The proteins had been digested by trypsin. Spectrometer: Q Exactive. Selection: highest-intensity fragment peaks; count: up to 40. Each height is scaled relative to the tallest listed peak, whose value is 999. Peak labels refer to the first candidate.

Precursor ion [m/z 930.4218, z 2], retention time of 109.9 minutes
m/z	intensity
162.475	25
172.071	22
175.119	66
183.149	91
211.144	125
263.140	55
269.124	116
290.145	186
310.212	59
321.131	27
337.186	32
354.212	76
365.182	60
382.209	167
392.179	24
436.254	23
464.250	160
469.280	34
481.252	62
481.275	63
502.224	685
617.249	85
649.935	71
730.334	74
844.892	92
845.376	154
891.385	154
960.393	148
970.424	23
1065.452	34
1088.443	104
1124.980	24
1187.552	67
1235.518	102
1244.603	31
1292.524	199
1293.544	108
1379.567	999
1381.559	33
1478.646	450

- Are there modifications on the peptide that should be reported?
  The answer is no.

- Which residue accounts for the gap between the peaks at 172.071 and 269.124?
  A difference of 97.053 is observed; it matches proline (P), residue mass 97.053.

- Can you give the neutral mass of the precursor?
  Computed: 1858.829 Da. Method: (m/z − 1.00728) × 2.

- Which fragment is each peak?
  * 172.071 = b2
* 175.119 = y1
* 183.149 = int(PL-CO)
* 211.144 = int(PL)
* 269.124 = b3
* 290.145 = y2
* 310.212 = int(PLV)
* 354.212 = a4
* 365.182 = b4-NH3
* 382.209 = b4
* 464.250 = b5-NH3
* 481.275 = b5
* 502.224 = y4
* 617.249 = y5
* 730.334 = y6
* 844.892 = y15++
* 845.376 = y7
* 960.393 = y8
* 1088.443 = y9
* 1235.518 = y10
* 1292.524 = y11
* 1379.567 = y12
* 1478.646 = y13

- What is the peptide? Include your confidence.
  GNPLVSGFQDDLDPDDR
P(correct): 99%